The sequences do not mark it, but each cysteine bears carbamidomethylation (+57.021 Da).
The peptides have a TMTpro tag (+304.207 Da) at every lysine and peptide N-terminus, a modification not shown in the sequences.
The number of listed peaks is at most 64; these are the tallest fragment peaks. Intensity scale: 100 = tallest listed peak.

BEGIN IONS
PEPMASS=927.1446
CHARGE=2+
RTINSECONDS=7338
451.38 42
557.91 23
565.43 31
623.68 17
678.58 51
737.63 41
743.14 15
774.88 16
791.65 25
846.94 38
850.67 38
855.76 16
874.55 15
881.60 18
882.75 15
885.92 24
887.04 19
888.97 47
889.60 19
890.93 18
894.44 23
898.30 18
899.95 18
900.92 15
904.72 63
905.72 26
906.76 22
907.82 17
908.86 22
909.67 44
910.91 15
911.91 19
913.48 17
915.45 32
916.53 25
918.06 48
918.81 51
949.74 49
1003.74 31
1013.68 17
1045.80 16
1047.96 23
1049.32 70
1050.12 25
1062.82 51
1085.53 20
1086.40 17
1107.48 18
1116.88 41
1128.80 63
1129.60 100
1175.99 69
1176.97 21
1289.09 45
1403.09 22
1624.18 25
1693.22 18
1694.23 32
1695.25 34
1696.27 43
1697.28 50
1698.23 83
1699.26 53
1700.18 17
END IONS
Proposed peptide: KLVLILNK - 0.99
Modified residues: only the fixed ones
Monoisotopic mass: 1852.2695 Da
Protein: Guanine nucleotide-binding protein-like 3 (GNL3, Q9BVP2)
Organism: Homo sapiens
Order not shown by the fragments: none
Peaks accounted for:
  451.38 y1
  565.43 y2
  678.58 y3
  737.63 b1
  791.65 y4
  850.67 b2
  904.72 y5
  905.72 y5 13C
  918.06 prec-18^2+
  949.74 b3
  1003.74 y6
  1045.80 b4-17
  1062.82 b4
  1116.88 y7
  1175.99 b5
  1176.97 b5 13C
  1289.09 b6
  1403.09 b7

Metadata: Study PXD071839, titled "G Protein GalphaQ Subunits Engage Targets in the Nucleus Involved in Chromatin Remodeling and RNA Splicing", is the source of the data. Species: Homo sapiens. Recorded for this sample: strain: HEK293A; material: cells; extract: streptavidin pulldown of biotinylated proteins; multiplexed conditions: Galphaq(Q209L)-TurboID, Galphaq(wild type)-TurboID, TurboID-CaaX control. For digestion, trypsin was used. Acquired on Orbitrap Fusion with CID. Fragments were measured at unit resolution, so match them within 0.5 m/z.